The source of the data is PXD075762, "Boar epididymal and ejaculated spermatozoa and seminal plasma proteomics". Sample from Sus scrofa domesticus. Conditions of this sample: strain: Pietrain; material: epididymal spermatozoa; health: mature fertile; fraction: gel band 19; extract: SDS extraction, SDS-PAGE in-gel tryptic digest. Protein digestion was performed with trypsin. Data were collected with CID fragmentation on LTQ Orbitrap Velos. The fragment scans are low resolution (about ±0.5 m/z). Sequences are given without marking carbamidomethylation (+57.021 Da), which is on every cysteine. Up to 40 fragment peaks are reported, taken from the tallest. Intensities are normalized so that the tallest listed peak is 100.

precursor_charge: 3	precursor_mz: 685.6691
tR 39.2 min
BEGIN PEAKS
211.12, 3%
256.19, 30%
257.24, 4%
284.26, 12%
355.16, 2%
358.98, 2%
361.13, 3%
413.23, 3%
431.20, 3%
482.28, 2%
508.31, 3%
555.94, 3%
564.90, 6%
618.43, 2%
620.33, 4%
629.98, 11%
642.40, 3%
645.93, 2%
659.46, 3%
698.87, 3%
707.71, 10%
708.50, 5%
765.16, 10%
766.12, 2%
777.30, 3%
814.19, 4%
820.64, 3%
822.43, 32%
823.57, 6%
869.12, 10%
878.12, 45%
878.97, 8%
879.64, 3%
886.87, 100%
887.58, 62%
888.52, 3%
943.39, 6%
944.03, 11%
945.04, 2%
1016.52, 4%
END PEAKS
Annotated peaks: y_7+ at 777.30, y_8+ at 878.12, y_9++ at 508.31, y_10++ at 564.90, y_13++ at 707.71, y_14++ at 765.16, y_16++ at 886.87, b_3+ at 284.26, b_4+ at 413.23, b_6+ at 642.40, a_3+ at 256.19, y_8+ isotope at 878.97
Match: GLIENDGVEIHTCTVQGGR [confident, 99%]
Elemental formula: C84H139N27O31S
Bonds covered: 8 of 18
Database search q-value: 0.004
Termini: one end was not made by the enzyme